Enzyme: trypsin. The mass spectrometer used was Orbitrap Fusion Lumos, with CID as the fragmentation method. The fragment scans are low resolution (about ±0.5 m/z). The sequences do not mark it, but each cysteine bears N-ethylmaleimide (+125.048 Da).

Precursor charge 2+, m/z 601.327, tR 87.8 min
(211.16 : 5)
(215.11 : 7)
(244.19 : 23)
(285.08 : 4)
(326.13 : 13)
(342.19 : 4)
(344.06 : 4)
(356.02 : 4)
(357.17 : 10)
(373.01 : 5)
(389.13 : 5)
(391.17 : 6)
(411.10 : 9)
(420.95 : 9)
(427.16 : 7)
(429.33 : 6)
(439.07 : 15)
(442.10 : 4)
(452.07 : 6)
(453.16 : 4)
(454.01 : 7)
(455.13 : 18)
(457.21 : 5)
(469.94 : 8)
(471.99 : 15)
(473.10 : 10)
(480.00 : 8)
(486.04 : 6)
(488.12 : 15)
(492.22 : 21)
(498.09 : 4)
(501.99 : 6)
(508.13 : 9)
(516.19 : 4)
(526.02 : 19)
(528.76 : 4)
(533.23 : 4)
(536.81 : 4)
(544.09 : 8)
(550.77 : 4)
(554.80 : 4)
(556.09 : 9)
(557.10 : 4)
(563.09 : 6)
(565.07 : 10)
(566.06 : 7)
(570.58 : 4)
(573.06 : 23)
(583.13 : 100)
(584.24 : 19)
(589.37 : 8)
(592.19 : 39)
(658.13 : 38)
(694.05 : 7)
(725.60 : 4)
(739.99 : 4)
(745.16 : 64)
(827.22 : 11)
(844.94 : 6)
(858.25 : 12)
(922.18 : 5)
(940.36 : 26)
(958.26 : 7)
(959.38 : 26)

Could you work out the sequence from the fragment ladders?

Precursor (2+) at m/z 601.327: neutral mass 1200.639 Da.

y series read C-terminus first; origin at water plus a proton (19.018):
y2 244.19: +225.17 = a gap that could be K/Q + P
y3 357.17: +112.98 = L/I
y4 471.99: +114.82 = D
y5 658.13: +186.14 = W
y6 745.16: +87.03 = S
y7 858.25: +113.09 = L/I
y8 959.38: +101.13 = T
Taking the last y ion from MH+ leaves 242.27 = a gap that could be E + L/I, or K/Q + N

b ladder (N-terminus first), start = proton (1.007):
b 344.06: +343.05 = a gap that could be C(+125.05) + D
b 457.21: +113.15 = L/I
b 544.09: +86.88 = S
b 958.26: +414.17 = a gap that could be C(+125.05) + W
Subtracting water and the last b ion from MH+: 225.38 = a gap that could be K/Q + P

These singly charged ions give only part of the sequence: <242.27>TLSWDL<225.17>. L stands for leucine or isoleucine, which have the same mass.

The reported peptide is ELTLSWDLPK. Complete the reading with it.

The gap of 242.27 is EL, calculated 242.127.
The gap of 225.17 is PK, calculated 225.148.
The peptide's calculated mass is 1200.639 Da.

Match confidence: high
Peaks accounted for:
  745.16 y6
  592.19 parent-H2O++
  658.13 y5
  959.38 y8
  940.36 b8-H2O
  244.19 y2
  526.02 b5-H2O
  455.13 y4-NH3
  439.07 b4-H2O
  471.99 y4
  326.13 b3-H2O
  858.25 y7
  827.22 b7-H2O
  357.17 y3
  480.00 y8++
  544.09 b5
  454.01 y4-H2O
  958.26 b8
  457.21 b4
  373.01 y6++
  344.06 b3